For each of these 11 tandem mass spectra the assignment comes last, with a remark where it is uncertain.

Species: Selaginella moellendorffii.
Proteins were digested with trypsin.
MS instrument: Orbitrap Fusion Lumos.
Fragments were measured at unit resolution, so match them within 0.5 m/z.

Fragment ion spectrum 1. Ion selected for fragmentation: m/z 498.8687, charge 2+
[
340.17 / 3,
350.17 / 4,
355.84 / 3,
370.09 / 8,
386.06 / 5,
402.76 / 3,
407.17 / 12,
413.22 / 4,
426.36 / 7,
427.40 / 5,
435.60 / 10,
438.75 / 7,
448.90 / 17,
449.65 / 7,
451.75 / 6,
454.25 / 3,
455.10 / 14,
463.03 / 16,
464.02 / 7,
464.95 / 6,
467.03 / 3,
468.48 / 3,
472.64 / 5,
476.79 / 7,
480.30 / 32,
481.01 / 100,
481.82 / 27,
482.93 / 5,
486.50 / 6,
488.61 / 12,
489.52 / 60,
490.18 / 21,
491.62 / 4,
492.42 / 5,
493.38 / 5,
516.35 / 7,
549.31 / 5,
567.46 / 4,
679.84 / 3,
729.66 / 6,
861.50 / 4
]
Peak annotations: -
First choice: none found

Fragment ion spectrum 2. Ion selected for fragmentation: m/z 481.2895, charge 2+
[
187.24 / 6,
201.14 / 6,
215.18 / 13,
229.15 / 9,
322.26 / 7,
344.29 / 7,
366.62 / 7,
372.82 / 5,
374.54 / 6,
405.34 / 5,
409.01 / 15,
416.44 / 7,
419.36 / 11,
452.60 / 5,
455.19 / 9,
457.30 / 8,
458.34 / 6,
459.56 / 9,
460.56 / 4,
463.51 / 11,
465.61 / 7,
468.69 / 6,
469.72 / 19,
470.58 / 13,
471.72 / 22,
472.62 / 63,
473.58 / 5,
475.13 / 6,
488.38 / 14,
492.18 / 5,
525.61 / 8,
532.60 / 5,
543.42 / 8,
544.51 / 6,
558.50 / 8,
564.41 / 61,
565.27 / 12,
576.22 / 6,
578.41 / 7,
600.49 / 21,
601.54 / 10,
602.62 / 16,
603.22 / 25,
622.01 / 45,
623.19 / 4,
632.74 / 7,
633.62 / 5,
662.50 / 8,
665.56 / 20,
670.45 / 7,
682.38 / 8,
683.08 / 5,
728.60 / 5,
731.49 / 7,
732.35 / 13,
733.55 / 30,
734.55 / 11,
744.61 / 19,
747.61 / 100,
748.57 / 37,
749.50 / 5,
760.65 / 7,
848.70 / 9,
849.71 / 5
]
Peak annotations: 187.24: a(2); 215.18: b(2); 344.29: b(3)-H2O; 419.36: b(4); 472.62: p-H2O^2+; 543.42: y(5); 600.49: y(6); 601.54: y(6) M+1; 728.60: b(7); 747.61: y(7); 748.57: y(7) M+1; 848.70: y(8); 849.71: y(8) M+1
First choice: ITFGPLVSK [70%]

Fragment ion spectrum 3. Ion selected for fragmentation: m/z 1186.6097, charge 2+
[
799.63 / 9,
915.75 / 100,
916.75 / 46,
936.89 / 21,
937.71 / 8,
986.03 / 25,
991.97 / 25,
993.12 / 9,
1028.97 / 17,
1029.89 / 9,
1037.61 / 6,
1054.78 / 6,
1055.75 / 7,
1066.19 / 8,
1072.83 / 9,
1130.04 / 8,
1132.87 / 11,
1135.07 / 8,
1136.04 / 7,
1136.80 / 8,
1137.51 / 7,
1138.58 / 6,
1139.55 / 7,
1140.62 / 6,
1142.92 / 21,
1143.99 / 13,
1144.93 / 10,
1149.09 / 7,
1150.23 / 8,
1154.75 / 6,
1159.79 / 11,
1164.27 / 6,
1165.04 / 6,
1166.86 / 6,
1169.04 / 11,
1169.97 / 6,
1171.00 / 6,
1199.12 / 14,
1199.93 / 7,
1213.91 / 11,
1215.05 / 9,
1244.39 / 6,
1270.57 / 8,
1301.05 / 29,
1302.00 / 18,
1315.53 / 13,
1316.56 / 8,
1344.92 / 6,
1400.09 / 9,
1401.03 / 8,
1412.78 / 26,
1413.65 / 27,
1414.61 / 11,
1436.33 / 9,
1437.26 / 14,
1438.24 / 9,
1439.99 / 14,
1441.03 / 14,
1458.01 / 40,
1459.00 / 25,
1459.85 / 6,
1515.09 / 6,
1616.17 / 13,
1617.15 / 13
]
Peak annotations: -
First choice: unknown

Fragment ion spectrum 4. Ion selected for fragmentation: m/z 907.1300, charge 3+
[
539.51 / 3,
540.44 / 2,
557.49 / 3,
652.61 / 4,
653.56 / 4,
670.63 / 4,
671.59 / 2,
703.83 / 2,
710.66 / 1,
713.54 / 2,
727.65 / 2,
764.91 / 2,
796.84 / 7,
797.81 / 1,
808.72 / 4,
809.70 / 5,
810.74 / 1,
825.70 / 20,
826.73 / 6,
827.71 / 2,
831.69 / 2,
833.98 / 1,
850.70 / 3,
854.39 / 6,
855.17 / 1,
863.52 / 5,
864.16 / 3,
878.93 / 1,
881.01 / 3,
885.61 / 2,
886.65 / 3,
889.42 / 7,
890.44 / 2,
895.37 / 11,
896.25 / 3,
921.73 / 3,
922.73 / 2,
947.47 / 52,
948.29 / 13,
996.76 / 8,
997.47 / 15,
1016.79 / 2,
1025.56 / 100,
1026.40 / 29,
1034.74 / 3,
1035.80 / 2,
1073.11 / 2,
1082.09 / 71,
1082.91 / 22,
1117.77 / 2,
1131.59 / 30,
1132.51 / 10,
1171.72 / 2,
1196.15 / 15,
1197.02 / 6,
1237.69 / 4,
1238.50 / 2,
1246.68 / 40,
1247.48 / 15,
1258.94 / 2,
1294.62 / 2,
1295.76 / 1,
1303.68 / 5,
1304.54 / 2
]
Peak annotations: -
First choice: no peptide assigned

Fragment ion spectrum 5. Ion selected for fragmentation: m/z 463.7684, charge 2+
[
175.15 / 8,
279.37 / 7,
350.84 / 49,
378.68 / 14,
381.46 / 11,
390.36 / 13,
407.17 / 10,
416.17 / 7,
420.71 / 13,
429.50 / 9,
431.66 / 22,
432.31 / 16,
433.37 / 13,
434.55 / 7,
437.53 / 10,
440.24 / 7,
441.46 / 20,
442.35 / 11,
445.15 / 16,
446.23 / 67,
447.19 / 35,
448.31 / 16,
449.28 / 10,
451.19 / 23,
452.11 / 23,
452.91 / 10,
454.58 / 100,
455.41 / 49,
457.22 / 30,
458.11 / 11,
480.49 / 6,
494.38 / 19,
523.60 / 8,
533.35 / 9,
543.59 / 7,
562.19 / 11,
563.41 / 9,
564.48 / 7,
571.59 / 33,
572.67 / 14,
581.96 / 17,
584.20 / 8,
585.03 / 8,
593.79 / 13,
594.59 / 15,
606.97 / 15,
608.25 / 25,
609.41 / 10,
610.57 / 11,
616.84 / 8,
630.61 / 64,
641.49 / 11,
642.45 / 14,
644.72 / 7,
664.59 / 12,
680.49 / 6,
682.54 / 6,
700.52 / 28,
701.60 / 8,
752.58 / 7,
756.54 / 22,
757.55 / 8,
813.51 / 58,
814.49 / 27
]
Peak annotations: 175.15: y(1); 350.84: y(6)^2+; 441.46: b(4); 454.58: p-H2O^2+; 682.54: y(6)-H2O; 700.52: y(6); 701.60: y(6) M+1; 752.58: b(7); 813.51: y(7); 814.49: y(7) M+1
First choice: LIDVPDVR [40%]

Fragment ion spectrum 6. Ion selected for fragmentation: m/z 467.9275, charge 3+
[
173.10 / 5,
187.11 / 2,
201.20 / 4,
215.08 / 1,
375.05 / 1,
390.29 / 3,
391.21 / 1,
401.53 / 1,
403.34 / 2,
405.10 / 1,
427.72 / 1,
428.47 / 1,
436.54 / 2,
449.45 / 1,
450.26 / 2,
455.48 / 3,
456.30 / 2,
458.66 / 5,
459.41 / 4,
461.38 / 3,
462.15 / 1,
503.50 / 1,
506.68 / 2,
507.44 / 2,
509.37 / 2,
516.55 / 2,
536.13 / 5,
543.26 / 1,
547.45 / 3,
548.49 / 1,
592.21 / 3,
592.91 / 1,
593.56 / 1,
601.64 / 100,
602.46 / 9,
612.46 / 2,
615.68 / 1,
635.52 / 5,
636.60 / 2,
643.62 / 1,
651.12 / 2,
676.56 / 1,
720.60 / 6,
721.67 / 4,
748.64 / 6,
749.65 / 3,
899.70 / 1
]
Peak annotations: 173.10: a(2); 201.20: b(2); 390.29: y(4); 450.26: b(8)^2+; 461.38: b(4)-H2O; 536.13: y(10)^2+; 601.64: y(11)^2+
First choice: TVMFLHGLLGSAR [90%]
PTMs: none; Chemical formula: C63H104N18O16S; Error: +0.6 ppm; Bond coverage: 4 of 12; Residues whose order the peaks leave open: T1-V2, F4-L8, G10-R13

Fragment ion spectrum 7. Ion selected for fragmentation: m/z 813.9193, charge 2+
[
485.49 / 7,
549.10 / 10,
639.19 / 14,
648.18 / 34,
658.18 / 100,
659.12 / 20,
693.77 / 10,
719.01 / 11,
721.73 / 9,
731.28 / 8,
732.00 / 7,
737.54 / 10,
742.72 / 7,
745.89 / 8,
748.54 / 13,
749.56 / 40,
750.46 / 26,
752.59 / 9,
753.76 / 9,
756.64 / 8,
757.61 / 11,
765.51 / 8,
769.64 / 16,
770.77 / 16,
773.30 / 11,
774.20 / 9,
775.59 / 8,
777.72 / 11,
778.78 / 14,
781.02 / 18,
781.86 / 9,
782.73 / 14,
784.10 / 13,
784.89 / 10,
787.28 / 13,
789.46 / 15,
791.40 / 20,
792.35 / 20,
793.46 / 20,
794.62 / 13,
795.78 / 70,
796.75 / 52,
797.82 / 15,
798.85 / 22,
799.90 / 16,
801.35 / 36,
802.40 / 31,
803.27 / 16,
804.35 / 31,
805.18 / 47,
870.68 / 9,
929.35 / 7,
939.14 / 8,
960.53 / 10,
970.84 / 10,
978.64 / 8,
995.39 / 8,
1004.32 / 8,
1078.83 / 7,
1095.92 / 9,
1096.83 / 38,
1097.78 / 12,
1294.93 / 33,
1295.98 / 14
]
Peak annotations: 549.10: y(9)^2+; 648.18: y(11)^2+; 721.73: y(12)^2+; 732.00: b(14)-H2O^2+; 757.61: y(6) or b(8); 778.78: y(14)^2+; 805.18: p-H2O^2+; 870.68: y(7) or b(9); 1096.83: y(9); 1097.78: y(9) M+1; 1294.93: y(11); 1295.98: y(11) M+1
First choice: AGGFPTPELVHYNPK [50%]

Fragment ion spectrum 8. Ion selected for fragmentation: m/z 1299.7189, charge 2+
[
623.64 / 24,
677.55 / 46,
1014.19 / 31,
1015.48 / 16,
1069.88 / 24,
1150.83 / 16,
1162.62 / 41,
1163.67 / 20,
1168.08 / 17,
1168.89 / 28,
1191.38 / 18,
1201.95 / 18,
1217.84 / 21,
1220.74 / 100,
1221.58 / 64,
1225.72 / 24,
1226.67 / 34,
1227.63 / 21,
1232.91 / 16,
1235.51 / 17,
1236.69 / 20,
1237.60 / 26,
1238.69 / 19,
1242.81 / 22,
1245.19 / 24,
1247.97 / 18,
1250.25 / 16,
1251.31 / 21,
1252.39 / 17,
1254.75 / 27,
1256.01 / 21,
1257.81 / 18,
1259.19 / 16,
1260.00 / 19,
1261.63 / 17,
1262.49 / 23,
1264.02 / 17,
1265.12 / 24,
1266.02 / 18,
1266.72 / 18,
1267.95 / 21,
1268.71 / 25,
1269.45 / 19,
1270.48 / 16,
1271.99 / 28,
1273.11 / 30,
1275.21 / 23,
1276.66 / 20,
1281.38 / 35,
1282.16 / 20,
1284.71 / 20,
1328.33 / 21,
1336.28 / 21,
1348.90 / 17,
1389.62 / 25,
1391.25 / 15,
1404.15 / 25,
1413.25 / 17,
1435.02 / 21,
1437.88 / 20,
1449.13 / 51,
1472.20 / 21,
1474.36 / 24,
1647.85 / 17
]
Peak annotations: -
First choice: unassigned

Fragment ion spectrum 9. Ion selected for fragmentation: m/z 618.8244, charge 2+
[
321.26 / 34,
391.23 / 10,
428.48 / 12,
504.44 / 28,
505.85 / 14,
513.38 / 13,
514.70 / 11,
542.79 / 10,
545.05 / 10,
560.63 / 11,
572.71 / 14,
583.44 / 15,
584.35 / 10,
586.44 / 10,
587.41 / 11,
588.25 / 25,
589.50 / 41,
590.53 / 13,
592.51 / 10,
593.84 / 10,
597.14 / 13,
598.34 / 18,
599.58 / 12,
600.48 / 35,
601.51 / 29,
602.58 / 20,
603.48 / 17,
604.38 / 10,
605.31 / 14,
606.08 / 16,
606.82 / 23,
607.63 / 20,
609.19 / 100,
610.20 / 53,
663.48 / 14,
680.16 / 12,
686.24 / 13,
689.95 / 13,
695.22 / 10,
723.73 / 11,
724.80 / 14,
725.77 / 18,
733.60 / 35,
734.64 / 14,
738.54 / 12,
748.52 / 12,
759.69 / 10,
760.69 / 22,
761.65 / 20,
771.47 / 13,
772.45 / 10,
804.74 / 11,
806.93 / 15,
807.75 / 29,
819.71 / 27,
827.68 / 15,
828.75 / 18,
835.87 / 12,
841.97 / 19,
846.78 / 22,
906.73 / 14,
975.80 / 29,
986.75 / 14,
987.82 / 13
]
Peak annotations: -
First choice: unknown

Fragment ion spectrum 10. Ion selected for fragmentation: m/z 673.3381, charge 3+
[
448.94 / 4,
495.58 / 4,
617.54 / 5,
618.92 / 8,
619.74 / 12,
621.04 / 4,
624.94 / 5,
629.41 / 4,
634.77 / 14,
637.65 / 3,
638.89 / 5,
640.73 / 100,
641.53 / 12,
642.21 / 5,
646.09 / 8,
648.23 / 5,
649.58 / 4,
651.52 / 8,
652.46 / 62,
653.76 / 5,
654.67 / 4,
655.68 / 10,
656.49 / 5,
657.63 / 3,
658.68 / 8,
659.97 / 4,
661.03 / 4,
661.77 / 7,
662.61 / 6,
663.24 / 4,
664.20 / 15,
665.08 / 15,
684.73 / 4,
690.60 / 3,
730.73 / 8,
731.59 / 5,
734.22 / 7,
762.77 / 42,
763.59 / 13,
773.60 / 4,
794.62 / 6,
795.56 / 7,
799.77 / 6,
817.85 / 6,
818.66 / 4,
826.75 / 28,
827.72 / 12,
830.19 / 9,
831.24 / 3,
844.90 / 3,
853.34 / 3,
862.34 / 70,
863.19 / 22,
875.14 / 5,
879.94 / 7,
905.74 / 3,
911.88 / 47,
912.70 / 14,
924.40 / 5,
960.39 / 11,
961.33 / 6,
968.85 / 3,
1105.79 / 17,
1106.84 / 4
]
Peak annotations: 640.73: y(18)^3+; 762.77: y(14)^2+; 826.75: y(15)^2+; 853.34: y(7); 862.34: y(16)^2+; 911.88: y(17)^2+; 960.39: y(18)^2+
First choice: VPVAQGSTRPATSDTEVM[+15.9949]R [75%]

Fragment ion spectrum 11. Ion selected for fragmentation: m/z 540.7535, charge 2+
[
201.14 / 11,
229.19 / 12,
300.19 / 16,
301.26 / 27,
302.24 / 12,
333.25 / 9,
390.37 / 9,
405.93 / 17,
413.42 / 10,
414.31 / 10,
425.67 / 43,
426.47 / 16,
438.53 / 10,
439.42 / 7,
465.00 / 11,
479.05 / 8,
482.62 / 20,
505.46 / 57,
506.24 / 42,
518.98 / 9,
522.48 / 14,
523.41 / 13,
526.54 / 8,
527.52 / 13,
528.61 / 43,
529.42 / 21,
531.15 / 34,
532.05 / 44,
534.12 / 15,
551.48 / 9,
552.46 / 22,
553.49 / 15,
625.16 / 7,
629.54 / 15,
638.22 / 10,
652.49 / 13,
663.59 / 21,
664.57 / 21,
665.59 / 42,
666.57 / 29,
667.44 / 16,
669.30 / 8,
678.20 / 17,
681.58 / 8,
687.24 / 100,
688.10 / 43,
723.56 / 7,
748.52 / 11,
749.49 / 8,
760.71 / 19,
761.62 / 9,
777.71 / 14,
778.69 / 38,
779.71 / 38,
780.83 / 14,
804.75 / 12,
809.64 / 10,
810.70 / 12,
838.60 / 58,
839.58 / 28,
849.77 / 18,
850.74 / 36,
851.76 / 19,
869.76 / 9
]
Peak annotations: 333.25: y(2); 532.05: p-H2O^2+; 652.49: y(5); 723.56: y(6); 838.60: y(7); 839.58: y(7) M+1
First choice: LEDAGFDWK [40%]